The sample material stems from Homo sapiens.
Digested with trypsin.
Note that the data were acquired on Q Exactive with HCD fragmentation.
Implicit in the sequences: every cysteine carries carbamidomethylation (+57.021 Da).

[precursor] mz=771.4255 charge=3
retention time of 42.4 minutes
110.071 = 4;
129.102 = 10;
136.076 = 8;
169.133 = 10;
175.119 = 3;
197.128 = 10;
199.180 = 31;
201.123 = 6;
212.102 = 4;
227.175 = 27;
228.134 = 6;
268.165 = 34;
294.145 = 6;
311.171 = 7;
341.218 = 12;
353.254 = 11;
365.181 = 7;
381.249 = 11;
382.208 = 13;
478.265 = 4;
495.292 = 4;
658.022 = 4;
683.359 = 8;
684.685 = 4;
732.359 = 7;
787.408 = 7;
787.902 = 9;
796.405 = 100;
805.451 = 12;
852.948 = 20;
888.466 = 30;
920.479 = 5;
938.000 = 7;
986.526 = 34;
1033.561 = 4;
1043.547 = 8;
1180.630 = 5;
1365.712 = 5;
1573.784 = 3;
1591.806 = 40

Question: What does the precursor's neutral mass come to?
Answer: Take the m/z, subtract 1.00728, multiply what remains by 3, and you get 2311.255 Da.

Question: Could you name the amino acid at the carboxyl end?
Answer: The residue is lysine (K).

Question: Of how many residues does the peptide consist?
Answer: Residue count: 21.

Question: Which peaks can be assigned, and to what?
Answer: {"805.451": "y7", "920.479": "y8 +D", "1033.561": "y9 +I", "1180.630": "y10 +F", "1365.712": "y12 +GQ", "683.359": "y12^2", "1591.806": "y14 +PE", "796.405": "y14^2", "852.948": "y15^2 +I", "888.466": "y16^2 +A", "938.000": "y17^2 +V", "986.526": "y18^2 +P", "658.022": "y18^3", "1043.547": "y19^2 +N", "227.175": "b2 +IL", "341.218": "b3 +N", "129.102": "y1-H2O", "1573.784": "y14-H2O", "787.408": "y14-H2O^2", "199.180": "a2", "169.133": "PV-CO internal", "197.128": "PV internal", "212.102": "NP internal", "228.134": "LN internal", "268.165": "PVA internal", "311.171": "NPV internal", "381.249": "PVAI internal", "382.208": "NPVA internal"}

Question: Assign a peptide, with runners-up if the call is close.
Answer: ILNPVAIPEGQFIDSRKGTEK
Reliability: 99%